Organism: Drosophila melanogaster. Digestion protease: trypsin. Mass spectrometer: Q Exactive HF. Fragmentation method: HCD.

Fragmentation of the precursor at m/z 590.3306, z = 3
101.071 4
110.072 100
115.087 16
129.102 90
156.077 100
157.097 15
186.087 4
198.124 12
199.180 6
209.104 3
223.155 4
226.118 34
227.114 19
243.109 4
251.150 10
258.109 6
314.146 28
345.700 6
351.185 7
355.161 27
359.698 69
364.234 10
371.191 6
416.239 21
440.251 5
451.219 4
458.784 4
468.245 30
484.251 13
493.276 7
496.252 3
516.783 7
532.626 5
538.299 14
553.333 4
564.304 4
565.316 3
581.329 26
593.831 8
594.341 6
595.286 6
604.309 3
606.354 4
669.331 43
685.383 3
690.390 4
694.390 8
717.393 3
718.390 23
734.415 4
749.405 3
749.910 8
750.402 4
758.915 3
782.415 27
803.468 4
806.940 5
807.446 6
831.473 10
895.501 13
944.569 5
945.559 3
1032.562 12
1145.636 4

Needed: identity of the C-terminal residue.
H = histidine.

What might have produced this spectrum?
GVPQEIIHLIGQGISAH
How sure: very strong, 99%
Other candidates: nothing close

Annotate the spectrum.
156.077 [y1], 110.072 [Imm-H], 129.102 [a2], 669.331 [y7], 226.118 [int(PQ)], 468.245 [int(PQEI)], 314.146 [y3], 355.161 [int(PQE)], 782.415 [y8], 581.329 [int(PQEII)], 718.390 [int(PQEIIH)], 227.114 [y2], 157.097 [b2], 538.299 [y15^3], 895.501 [y9], 484.251 [y5], 1032.562 [y10], 198.124 [int(PQ-CO)], 251.150 [int(IH)], 364.234 [int(IIH)], 749.910 [y14-NH3^2], 694.390 [y13^2], 516.783 [y10^2], 493.276 [int(EIIH)], 371.191 [int(QEI)], 595.286 [y6-NH3], 258.109 [int(QE)], 807.446 [y15^2 isotope], 806.940 [y15^2], 101.071 [Imm-Q], 223.155 [int(IH-CO)], 243.109 [int(GQG)], 1145.636 [y11], 186.087 [int(GQ)], 685.383 [y13-H2O^2], 209.104 [y2-H2O], 749.405 [y14-H2O^2]